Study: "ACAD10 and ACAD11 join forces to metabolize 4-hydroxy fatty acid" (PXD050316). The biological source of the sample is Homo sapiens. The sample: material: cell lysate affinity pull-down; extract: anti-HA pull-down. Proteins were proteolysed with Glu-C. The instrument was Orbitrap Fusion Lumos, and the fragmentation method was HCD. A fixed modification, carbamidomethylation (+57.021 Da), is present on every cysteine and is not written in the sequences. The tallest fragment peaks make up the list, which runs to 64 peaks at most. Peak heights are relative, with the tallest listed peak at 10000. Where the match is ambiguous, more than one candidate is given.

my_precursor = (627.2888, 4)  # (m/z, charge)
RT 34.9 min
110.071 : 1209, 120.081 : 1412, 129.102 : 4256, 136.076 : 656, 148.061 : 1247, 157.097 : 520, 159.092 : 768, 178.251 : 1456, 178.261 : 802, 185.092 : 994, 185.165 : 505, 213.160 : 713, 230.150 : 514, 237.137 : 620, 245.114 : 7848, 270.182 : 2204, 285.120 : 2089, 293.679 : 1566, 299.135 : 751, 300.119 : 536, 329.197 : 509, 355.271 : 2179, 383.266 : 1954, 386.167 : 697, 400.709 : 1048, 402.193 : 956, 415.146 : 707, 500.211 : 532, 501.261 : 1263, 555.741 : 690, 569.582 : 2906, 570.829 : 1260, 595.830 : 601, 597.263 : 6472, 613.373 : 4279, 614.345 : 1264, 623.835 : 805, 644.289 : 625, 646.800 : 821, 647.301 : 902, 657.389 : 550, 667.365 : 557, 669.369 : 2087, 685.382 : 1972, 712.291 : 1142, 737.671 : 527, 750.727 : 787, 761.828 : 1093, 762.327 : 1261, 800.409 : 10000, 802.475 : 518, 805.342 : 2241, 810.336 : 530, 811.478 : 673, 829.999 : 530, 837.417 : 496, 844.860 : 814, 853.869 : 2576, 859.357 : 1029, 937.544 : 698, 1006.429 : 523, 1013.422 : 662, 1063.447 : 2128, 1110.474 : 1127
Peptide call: MNRVLADPSDDTKGFFDPNTHE
Chance of being right: 99%
Formula: C107H160N30O38S
Precursor error: +1.2 ppm
Explained intensity: 57%
Backbone bonds with an ion: 17 of 21
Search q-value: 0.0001
Stretches of unproven order: M1-R3, T12-K13
Assignments: 110.07 (immonium H), 120.08 (immonium F), 148.06 (y1), 157.10 (PS-CO internal), 185.09 (PS internal), 185.17 (VL-CO internal), 213.16 (VL internal), 230.15 (TK internal), 285.12 (y2), 299.14 (y5++), 300.12 (DPS internal), 386.17 (y3), 400.71 (b7++), 402.19 (b3), 415.15 (DPSD internal), 500.21 (y4), 501.26 (b4), 569.58 (y15+++), 597.26 (y5), 614.35 (b5), 644.29 (PSDDTK internal), 646.80 (y11++), 647.30 (y11++ isotope), 657.39 (a6), 667.37 (b6-H2O), 685.38 (b6), 712.29 (y6), 761.83 (y13++), 762.33 (y13++ isotope), 800.41 (b7), 805.34 (y14++), 844.86 (y15-H2O++), 853.87 (y15++), 859.36 (y7), 1006.43 (y8), 1063.45 (y9)